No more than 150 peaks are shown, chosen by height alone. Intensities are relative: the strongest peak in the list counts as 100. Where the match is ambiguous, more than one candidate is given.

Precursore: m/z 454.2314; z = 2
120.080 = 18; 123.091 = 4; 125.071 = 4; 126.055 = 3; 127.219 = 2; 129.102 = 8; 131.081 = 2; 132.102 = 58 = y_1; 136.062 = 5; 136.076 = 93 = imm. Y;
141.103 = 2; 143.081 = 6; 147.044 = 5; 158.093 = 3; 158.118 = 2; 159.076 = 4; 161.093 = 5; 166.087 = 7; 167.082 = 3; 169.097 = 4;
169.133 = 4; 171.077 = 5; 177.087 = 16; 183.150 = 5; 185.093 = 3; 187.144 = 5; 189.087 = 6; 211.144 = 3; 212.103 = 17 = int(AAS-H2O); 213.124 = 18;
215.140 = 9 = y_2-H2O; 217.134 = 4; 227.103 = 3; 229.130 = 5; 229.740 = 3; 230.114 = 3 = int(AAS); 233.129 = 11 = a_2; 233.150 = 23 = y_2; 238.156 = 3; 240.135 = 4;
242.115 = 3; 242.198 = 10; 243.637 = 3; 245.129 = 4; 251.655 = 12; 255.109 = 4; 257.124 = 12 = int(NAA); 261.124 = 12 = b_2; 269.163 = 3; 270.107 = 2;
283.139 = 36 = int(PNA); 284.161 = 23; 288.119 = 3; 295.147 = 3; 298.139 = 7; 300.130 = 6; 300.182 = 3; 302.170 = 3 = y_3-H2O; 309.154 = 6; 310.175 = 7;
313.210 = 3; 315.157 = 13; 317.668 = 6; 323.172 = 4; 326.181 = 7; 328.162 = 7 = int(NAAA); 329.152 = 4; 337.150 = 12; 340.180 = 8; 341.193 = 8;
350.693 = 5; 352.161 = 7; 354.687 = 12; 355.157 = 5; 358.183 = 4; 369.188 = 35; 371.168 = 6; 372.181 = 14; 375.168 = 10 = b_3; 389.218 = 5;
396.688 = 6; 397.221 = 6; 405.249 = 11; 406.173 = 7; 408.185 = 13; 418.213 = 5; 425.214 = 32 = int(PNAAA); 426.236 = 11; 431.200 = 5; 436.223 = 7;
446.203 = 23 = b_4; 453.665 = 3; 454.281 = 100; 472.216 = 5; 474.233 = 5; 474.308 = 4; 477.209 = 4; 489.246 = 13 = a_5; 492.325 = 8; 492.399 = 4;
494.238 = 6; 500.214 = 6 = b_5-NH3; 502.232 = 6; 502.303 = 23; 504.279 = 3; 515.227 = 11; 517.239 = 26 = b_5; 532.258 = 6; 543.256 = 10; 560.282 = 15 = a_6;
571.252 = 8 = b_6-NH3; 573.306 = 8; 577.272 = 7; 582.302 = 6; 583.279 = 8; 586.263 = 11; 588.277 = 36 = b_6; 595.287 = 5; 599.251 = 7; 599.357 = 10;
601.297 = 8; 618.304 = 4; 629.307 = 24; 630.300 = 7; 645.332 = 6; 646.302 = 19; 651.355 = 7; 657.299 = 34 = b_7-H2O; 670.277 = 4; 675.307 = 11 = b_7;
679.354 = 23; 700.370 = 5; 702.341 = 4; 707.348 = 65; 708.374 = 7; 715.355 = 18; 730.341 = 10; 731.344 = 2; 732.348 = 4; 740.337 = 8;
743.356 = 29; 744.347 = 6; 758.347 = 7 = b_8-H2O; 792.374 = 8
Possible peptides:
* YPNAAASTL 99%
Modified residues: none
Precursor mass error: +3.9 ppm
Source protein: Poly(A) polymerase gamma (PAPOLG, Q9BWT3)
Position in protein: 259-267
Measured neutral mass: 906.448 Da
Residues whose order the peaks leave open: Y1-P2

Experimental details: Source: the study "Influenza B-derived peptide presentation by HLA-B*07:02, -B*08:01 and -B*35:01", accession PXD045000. The sample originates from Homo sapiens. Sample conditions: strain: C1R.B*35:01; material: B-lymphoblastoid cells; genotype: transfected with HLA-B*35:01; treatment: uninfected; extract: HLA class I peptides immunopurified with W6/32 antibody; fraction: pool 2. No digest: the peptides were measured without adding a protease. Which instrument? Q Exactive.